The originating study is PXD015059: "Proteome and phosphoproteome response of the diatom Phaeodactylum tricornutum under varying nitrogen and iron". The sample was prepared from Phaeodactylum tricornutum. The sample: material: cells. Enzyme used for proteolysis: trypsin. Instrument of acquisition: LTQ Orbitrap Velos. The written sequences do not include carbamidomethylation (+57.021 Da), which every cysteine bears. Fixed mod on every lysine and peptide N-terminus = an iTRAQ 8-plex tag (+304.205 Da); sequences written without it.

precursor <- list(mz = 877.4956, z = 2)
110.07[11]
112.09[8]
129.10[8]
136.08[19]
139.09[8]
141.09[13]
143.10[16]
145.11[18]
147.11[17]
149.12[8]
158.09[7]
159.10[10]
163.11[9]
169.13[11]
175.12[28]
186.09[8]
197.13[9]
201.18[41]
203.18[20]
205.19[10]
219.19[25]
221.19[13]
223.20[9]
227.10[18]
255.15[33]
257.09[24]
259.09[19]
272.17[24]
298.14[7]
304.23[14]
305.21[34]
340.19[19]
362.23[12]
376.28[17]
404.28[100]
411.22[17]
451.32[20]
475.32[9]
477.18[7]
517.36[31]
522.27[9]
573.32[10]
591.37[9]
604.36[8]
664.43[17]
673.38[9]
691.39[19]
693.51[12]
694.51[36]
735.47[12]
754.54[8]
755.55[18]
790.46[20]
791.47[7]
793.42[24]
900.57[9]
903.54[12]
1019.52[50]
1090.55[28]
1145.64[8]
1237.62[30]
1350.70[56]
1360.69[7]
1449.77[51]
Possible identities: {"VLFAPELASSYPR": 0.99}
Mods: only the fixed ones | Error: +2.8 ppm | From protein: Uncharacterized protein (PHATRDRAFT_45776, B7FYM3) | Protein positions: 981-993 | Order not shown by the fragments: P5-E6, L7-S9, S10-Y11
Ion assignments:
110.07[11] = unassigned
112.09[8] = R-NH3 immonium
129.10[8] = unassigned
136.08[19] = Y immonium
139.09[8] = unassigned
141.09[13] = unassigned
143.10[16] = unassigned
145.11[18] = unassigned
147.11[17] = unassigned
149.12[8] = unassigned
158.09[7] = y1-NH3
159.10[10] = unassigned
163.11[9] = unassigned
169.13[11] = unassigned
175.12[28] = y1
186.09[8] = unassigned
197.13[9] = unassigned
201.18[41] = unassigned
203.18[20] = unassigned
205.19[10] = unassigned
219.19[25] = unassigned
221.19[13] = unassigned
223.20[9] = unassigned
227.10[18] = int PE
255.15[33] = y2-NH3
257.09[24] = unassigned
259.09[19] = unassigned
272.17[24] = y2
298.14[7] = int APE
304.23[14] = unassigned
305.21[34] = whole tag
340.19[19] = int PEL
362.23[12] = unassigned
376.28[17] = a1
404.28[100] = b1
411.22[17] = int APEL
451.32[20] = unassigned
475.32[9] = unassigned
477.18[7] = unassigned
517.36[31] = b2
522.27[9] = y4
573.32[10] = unassigned
591.37[9] = unassigned
604.36[8] = unassigned
664.43[17] = b3
673.38[9] = unassigned
691.39[19] = unassigned
693.51[12] = unassigned
694.51[36] = unassigned
735.47[12] = b4
754.54[8] = unassigned
755.55[18] = unassigned
790.46[20] = unassigned
791.47[7] = unassigned
793.42[24] = y7
900.57[9] = unassigned
903.54[12] = unassigned
1019.52[50] = y9
1090.55[28] = y10
1145.64[8] = unassigned
1237.62[30] = y11
1350.70[56] = y12
1360.69[7] = unassigned
1449.77[51] = unassigned